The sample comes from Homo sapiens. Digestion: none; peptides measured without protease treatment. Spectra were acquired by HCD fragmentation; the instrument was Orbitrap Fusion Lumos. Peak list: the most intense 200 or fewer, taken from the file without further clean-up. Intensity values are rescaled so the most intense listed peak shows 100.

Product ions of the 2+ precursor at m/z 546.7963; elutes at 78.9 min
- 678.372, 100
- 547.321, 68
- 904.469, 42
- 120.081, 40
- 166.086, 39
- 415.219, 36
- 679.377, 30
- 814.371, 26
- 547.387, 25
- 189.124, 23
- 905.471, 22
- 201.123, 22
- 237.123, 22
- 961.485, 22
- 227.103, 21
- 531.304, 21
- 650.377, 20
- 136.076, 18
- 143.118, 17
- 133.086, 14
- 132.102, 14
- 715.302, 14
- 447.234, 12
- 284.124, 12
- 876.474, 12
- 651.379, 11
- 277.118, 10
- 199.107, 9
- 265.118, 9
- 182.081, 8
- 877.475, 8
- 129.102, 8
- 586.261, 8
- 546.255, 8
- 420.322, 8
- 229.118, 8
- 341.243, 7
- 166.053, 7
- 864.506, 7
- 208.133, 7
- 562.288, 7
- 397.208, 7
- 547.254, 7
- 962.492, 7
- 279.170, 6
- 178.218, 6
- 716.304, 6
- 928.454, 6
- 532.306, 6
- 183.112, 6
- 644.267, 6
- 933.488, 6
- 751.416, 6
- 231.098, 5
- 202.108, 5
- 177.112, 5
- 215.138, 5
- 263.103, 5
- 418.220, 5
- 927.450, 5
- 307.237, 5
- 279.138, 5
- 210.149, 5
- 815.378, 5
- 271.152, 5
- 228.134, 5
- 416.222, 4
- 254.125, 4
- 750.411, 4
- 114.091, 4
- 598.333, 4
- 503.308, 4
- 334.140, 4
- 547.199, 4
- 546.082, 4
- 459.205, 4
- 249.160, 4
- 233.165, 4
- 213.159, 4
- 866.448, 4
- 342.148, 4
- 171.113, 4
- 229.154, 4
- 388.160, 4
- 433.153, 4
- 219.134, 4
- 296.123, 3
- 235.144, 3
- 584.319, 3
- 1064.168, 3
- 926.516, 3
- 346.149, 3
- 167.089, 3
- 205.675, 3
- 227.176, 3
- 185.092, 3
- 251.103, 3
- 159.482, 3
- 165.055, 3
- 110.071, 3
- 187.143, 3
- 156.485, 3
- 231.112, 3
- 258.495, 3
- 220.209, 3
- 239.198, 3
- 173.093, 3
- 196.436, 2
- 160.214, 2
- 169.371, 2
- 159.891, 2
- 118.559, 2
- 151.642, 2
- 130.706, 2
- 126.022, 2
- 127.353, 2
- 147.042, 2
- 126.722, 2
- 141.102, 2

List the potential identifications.
NRFLFPEGI (prob. 99%)

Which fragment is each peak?
y(1)-H2O = 114.091; F immonium = 120.081; y(1) = 132.102; y(2)-H2O = 171.113; y(2) = 189.124; b(2)-NH3 = 254.125; b(2) = 271.152; internal PEG = 284.124; y(4)-H2O = 397.208; y(4) = 415.219; y(4) iso1 = 416.222; b(3) = 418.220; a(4) = 503.308; b(4) = 531.304; b(4) iso1 = 532.306; y(5) = 562.288; a(5) = 650.377; a(5) iso1 = 651.379; b(5) = 678.372; b(5) iso1 = 679.377; a(7) = 876.474; a(7) iso1 = 877.475; b(7) = 904.469; b(7) iso1 = 905.471; b(8) = 961.485; b(8) iso1 = 962.492

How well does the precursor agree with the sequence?
The m/z should be 546.7955 in theory, so the error is +1.5 ppm.